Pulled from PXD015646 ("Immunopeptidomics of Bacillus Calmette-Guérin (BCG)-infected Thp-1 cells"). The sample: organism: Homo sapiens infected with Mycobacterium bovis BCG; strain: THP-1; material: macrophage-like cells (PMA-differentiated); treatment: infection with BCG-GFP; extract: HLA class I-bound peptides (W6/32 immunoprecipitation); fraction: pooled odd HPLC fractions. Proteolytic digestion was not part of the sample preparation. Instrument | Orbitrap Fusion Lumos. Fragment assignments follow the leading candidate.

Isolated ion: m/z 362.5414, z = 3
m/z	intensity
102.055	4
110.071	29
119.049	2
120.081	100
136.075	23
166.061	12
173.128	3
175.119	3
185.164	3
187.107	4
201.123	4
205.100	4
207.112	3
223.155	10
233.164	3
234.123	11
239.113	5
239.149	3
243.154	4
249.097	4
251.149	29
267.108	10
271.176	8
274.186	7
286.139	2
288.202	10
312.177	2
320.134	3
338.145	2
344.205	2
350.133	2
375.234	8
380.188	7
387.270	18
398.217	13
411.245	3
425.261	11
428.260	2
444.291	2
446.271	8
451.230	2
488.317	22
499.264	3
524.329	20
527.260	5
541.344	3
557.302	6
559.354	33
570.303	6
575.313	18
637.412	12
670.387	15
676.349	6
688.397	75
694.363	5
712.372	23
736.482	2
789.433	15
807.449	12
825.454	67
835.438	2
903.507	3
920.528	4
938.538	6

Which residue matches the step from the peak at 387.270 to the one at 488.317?
Taking the difference yields 101.047, in agreement with threonine (T), residue mass 101.048.

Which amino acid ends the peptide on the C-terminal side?
Leucine or isoleucine (L/I)

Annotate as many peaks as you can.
[(288.202, "y2"), (387.270, "y3"), (488.317, "y4"), (559.354, "y5"), (688.397, "y6"), (825.454, "y7"), (938.538, "y8"), (398.217, "b3"), (527.260, "b4"), (271.176, "y2-NH3"), (541.344, "y5-H2O"), (670.387, "y6-H2O"), (807.449, "y7-H2O"), (920.528, "y8-H2O"), (233.164, "a2"), (499.264, "a4"), (173.128, "int TV-CO"), (201.123, "int TV"), (223.155, "int LH-CO"), (239.113, "int HE-CO"), (249.097, "int HE-H2O"), (251.149, "int LH"), (267.108, "int HE"), (320.134, "int HEA-H2O"), (338.145, "int HEA"), (428.260, "int ATVR"), (451.230, "int LHEA"), (102.055, "Imm-E"), (110.071, "Imm-H"), (120.081, "Imm-F")]

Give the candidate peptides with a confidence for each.
* FLHEATVRL | very high